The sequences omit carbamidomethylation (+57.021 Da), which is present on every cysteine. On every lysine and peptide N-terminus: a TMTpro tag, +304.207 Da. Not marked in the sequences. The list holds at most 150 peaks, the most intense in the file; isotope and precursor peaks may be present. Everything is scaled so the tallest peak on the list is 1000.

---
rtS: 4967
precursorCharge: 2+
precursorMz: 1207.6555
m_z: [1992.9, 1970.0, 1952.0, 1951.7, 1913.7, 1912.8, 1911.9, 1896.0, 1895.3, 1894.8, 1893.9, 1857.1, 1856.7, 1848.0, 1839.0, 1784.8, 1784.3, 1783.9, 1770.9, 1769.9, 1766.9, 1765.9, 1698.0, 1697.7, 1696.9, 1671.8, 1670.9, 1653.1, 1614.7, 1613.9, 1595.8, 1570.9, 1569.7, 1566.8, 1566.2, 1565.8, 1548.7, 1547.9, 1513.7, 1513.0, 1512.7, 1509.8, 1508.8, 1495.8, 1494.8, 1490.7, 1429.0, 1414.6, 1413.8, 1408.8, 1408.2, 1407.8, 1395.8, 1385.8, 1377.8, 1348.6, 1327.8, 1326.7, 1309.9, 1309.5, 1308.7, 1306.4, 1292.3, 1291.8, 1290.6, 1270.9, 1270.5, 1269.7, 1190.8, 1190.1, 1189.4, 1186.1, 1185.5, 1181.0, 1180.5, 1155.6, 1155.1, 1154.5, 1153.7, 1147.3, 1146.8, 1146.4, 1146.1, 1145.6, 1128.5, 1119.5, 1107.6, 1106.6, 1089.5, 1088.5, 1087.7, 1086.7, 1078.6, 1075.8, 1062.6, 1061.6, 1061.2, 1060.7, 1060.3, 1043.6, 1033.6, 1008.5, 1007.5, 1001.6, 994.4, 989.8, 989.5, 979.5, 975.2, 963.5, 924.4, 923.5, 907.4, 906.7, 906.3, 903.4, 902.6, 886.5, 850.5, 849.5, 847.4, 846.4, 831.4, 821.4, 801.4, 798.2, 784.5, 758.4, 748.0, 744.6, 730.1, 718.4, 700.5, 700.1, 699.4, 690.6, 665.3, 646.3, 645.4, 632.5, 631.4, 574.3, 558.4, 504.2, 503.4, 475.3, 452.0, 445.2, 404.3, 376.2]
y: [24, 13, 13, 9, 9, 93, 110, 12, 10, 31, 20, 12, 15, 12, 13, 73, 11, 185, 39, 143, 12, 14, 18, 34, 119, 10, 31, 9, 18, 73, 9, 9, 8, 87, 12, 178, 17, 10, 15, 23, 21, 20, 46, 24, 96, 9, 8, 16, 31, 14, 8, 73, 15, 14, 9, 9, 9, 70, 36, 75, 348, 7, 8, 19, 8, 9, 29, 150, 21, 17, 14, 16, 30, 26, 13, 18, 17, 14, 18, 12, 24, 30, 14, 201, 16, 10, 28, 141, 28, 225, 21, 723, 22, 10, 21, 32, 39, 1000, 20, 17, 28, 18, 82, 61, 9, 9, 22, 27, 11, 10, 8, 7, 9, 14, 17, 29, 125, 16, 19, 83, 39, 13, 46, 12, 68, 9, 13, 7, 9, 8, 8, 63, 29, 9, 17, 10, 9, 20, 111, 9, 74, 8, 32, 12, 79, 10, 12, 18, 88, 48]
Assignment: VVQSMGTVYGSVTGVSIVNGR
ID confidence: 99%
Alternatives: nothing close
Calculated mass: 2413.2960 Da; Explained intensity: 54%; Cleavages seen: 16 of 20; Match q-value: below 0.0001; Taxon: Streptomyces formicae; Neutral mass: 2413.296 Da
Marked peaks: 376.2 a1 | 404.3 b1 | 503.4 b2 | 504.2 b2 13C | 558.4 y5 | 631.4 b3 | 632.5 b3 13C | 645.4 y6 | 646.3 y6 13C | 700.5 b4-H2O | 718.4 b4 | 801.4 y8 | 831.4 b5-H2O | 849.5 b5 | 850.5 b5 13C | 902.6 y9 | 979.5 a7 | 989.5 b7-H2O | 1001.6 y10 | 1007.5 b7 | 1008.5 b7 13C | 1078.6 a8 | 1088.5 y11 or b8-H2O | 1106.6 b8 | 1107.6 b8 13C | 1145.6 y12 | 1269.7 b9 | 1270.5 b9 13C | 1308.7 y13 | 1309.5 y13 13C | 1326.7 b10 | 1327.8 b10 13C | 1407.8 y14 | 1413.8 b11 | 1414.6 b11 13C | 1494.8 b12-H2O | 1508.8 y15 | 1509.8 y15 13C | 1512.7 b12 | 1565.8 y16 | 1613.9 b13 | 1614.7 b13 13C | 1670.9 b14 | 1671.8 b14 13C | 1696.9 y17 | 1697.7 y17 13C | 1769.9 b15 | 1770.9 b15 13C | 1783.9 y18 | 1894.8 y19-NH3 | 1911.9 y19 | 1912.8 y19 13C | 1992.9 y20-H2O

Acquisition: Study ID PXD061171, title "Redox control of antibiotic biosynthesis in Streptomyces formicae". Sample source (organism): Streptomyces formicae. Conditions of this sample: material: whole-cell biomass; medium: SFM agar; time: 5 days growth. Peptides were produced with trypsin as the protease. The measurements used Orbitrap Eclipse as the mass spectrometer and CID for fragmentation. Fragment masses are of low resolution, good to about 0.5 m/z.